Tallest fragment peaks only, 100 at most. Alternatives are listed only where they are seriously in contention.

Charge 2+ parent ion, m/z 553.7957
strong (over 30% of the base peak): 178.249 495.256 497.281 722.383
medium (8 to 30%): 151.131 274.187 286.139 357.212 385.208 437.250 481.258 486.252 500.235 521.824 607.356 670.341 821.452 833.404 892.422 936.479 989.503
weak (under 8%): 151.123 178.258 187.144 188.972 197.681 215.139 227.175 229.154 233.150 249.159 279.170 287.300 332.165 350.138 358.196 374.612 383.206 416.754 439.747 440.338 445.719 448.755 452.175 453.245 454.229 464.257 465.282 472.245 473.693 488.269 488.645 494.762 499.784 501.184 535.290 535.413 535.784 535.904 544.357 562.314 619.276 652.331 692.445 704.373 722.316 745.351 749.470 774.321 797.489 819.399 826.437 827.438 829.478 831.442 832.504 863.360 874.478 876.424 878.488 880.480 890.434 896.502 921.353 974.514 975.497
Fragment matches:
| m/z | ion |
|---|---|
| 274.187 | y2 |
| 437.250 | y3 |
| 607.356 | y5 |
| 722.383 | y6 |
| 821.452 | y7 |
| 936.479 | y8 |
| 286.139 | b3 |
| 385.208 | b4 |
| 500.235 | b5 |
| 670.341 | b7 |
| 833.404 | b8 |
| 989.503 | b9 |
| 495.256 | b9^2 |
| 704.373 | y6-H2O |
| 652.331 | b7-H2O |
| 486.252 | b9-H2O^2 |
| 357.212 | a4 |
First choice: GLDVDGIYRV, near certain
Modified residues: none
Calculated mass: 1105.5768 Da
Intensity explained: 50%
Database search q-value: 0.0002

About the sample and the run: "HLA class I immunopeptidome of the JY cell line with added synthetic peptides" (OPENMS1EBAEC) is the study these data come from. The sample was prepared from Homo sapiens. The peptides were not produced by a protease digestion step. The fragmentation method was CID.